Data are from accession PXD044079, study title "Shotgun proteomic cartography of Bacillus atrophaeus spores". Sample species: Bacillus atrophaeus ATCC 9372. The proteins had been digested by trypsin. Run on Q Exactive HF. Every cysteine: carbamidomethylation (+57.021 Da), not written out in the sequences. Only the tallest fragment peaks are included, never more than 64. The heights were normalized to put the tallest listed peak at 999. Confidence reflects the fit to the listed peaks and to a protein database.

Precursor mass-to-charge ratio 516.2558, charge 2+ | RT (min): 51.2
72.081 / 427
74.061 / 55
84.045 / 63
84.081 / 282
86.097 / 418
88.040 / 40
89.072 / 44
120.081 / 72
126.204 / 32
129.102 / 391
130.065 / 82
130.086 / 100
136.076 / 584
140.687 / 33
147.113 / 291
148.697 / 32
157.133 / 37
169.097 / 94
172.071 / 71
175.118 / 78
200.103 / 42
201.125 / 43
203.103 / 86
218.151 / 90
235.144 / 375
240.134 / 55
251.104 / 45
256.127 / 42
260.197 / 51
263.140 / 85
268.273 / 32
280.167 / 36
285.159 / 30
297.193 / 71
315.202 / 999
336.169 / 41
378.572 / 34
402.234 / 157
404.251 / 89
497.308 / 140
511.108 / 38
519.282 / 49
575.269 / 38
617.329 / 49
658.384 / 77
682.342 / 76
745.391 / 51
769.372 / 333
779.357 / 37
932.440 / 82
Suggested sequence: VYSYDGSLK
Confidence: 0.99
PTMs: none
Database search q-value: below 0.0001
Order taken from the database: G6-S7
Fragment matches:
72.081 / 427 imm(V)
74.061 / 55 ?
84.045 / 63 ?
84.081 / 282 imm(K-NH3)
86.097 / 418 imm(L/I)
88.040 / 40 imm(D)
89.072 / 44 ?
120.081 / 72 ?
126.204 / 32 ?
129.102 / 391 y1-H2O
130.065 / 82 ?
130.086 / 100 y1-NH3
136.076 / 584 imm(Y)
140.687 / 33 ?
147.113 / 291 y1
148.697 / 32 ?
157.133 / 37 ?
169.097 / 94 ?
172.071 / 71 ?
175.118 / 78 ?
200.103 / 42 ?
201.125 / 43 int SL
203.103 / 86 ?
218.151 / 90 ?
235.144 / 375 a2
240.134 / 55 ?
251.104 / 45 int YS
256.127 / 42 ?
260.197 / 51 y2
263.140 / 85 b2
268.273 / 32 ?
280.167 / 36 ?
285.159 / 30 ?
297.193 / 71 ?
315.202 / 999 ?
336.169 / 41 ?
378.572 / 34 ?
402.234 / 157 ?
404.251 / 89 y4
497.308 / 140 ?
511.108 / 38 ?
519.282 / 49 y5
575.269 / 38 ?
617.329 / 49 ?
658.384 / 77 ?
682.342 / 76 y6
745.391 / 51 ?
769.372 / 333 y7
779.357 / 37 ?
932.440 / 82 y8